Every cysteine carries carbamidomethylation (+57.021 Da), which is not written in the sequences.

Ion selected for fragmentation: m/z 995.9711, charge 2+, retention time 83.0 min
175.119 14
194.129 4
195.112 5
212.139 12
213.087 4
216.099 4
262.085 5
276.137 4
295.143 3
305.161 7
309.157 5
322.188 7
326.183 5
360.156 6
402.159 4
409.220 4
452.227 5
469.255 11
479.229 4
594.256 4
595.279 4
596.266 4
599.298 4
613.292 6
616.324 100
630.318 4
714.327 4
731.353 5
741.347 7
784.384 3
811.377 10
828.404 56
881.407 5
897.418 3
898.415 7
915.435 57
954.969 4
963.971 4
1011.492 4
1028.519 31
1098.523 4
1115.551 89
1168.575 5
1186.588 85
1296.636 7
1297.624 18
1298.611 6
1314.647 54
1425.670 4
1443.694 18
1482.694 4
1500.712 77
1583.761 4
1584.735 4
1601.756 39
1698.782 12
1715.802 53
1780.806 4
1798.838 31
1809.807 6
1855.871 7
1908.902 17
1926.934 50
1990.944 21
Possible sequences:
#1 KM[+15.9949]NTGEQASLSPDFFFR - firm
Modifications: oxidation on M2
Chemical formula: C88H131N23O28S
Precursor mass error: +1.1 ppm
Backbone bonds with an ion: 15 of 16
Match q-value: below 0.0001
Protein: Persulfide dioxygenase ETHE1, mitochondrial (g.29162, A0A1B6FJV1)
Annotation: 175.119 -> y1, 212.139 -> b2-64, 213.087 -> int. PD, 216.099 -> int. NT, 262.085 -> int. M[+15.9949]N, 276.137 -> b2, 295.143 -> int. FF, 305.161 -> y2-17, 322.188 -> y2, 326.183 -> b3-64, 360.156 -> int. PDF, 402.159 -> int. NTGE, 452.227 -> y3-17, 469.255 -> y3, 599.298 -> y4-17, 613.292 -> b6-64, 616.324 -> y4, 714.327 -> y5-17, 731.353 -> y5, 741.347 -> b7-64, 811.377 -> y6-17, 828.404 -> y6, 897.418 -> y7-18, 898.415 -> y7-17, 915.435 -> y7, 963.971 -> precursor-64(2+), 1011.492 -> y8-17, 1028.519 -> y8, 1098.523 -> y9-17, 1115.551 -> y9, 1168.575 -> y10-18, 1186.588 -> y10, 1296.636 -> y11-18, 1297.624 -> y11-17, 1314.647 -> y11, 1425.670 -> y12-18, 1443.694 -> y12, 1482.694 -> y13-18, 1500.712 -> y13, 1583.761 -> y14-18, 1584.735 -> y14-17, 1601.756 -> y14, 1698.782 -> y15-17, 1715.802 -> y15, 1798.838 -> y16-64, 1990.944 -> precursor

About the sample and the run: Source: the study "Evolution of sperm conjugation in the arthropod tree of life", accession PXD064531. Recorded for this sample: organism: Cuerna striata; material: spermatostyles (pooled from several males); extract: SDS-PAGE gel slice, in-gel tryptic digest; fraction: gel slice 4. The proteins had been digested by trypsin. Measured on Orbitrap Fusion Lumos.